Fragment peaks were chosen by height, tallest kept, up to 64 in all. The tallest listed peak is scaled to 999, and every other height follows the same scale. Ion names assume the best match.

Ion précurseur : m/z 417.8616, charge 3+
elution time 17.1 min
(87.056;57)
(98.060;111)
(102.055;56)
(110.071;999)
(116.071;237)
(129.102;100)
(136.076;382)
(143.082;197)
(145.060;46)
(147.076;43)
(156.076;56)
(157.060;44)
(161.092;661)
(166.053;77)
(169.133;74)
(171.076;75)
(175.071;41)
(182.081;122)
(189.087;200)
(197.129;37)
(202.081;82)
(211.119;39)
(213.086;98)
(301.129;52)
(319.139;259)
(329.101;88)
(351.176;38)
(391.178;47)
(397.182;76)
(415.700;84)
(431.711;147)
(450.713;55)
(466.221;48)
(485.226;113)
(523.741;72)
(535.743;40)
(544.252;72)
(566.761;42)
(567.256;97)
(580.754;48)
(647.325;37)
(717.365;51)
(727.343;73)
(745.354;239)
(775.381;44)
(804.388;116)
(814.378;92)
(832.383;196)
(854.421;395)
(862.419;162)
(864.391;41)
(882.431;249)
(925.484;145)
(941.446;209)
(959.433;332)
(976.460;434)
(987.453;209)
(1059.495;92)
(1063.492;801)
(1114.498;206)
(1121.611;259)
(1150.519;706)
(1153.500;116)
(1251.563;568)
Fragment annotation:
y1	182.081
y2	319.139
y5	647.325
y6	775.381
y7	862.419
y7(2+)	431.711
y8	976.460
y9	1063.492
y10	1150.519
b2	189.087
b8	832.383
b10(2+)	535.743
y2-H2O	301.129
y8-NH3	959.433
y9-NH3(2+)	523.741
y10-H2O(2+)	566.761
y10-NH3(2+)	567.256
b2-H2O	171.076
b8-H2O	814.378
a2	161.092
precursor	1251.563
internal SS-CO	147.076
internal SS-H2O	157.060
internal SS	175.071
internal SN	202.081
N immonium	87.056
H immonium	110.071
Y immonium	136.076
Putative peptide: TSSNSQRATHY 0.99
Elemental formula: C50H78N18O20; Theoretical neutral mass: 1250.5640 Da; Precursor mass error: -0.8 ppm; Intensity explained: 62%; Backbone bonds with an ion: 9 of 10; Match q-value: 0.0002; Protein's organism: Homo sapiens; Observed mass: 1250.563 Da; Stretches of unproven order: R7-A8

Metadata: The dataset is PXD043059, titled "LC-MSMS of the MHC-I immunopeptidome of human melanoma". Sample from Homo sapiens. The sample: extract: MHC class I immunoprecipitated peptides. Protease digestion: not performed. Acquisition instrument: orbitrap.